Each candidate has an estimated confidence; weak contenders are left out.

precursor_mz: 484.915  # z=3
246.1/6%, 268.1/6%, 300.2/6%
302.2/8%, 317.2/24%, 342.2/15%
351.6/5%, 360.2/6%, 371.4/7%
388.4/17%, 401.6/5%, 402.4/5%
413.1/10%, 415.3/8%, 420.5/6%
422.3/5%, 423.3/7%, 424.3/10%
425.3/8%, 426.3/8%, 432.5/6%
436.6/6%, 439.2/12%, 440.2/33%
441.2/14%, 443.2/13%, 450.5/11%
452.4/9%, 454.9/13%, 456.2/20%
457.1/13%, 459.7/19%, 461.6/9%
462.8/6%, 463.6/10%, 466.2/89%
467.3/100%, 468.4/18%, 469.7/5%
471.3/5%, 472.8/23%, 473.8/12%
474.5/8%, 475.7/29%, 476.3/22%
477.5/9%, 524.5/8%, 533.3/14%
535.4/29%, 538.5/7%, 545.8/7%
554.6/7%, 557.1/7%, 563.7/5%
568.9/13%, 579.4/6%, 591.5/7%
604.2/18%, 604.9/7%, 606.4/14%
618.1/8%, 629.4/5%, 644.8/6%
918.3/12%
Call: AGAGSATLSMAFAAAR - highly likely, 90%
Chemical formula: C61H101N19O20S; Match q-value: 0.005; Order taken from the database: A1-L8, S9-M10, A15-R16
Explained peaks: 246.1 y(2); 317.2 y(3); 371.4 y(4)-NH3; 388.4 y(4); 413.1 y(8)++; 424.3 b(10)++; 459.7 b(11)++; 524.5 b(12)-H2O++; 533.3 b(12)++; 535.4 y(5); 568.9 b(13)++; 604.2 b(14)++; 606.4 y(6); 629.4 b(8)

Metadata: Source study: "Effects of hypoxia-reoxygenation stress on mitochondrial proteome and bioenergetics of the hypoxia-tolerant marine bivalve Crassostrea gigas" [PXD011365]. Sample organism: Magallana gigas. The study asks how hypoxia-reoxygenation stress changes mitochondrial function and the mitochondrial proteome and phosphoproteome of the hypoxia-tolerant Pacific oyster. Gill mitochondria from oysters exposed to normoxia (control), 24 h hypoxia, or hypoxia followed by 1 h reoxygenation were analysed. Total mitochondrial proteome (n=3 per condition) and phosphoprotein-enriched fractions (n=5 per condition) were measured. The sample: material: gill mitochondria. Cleaved with trypsin. The fragmentation method was CID. Fragment m/z values are accurate only to about 0.5.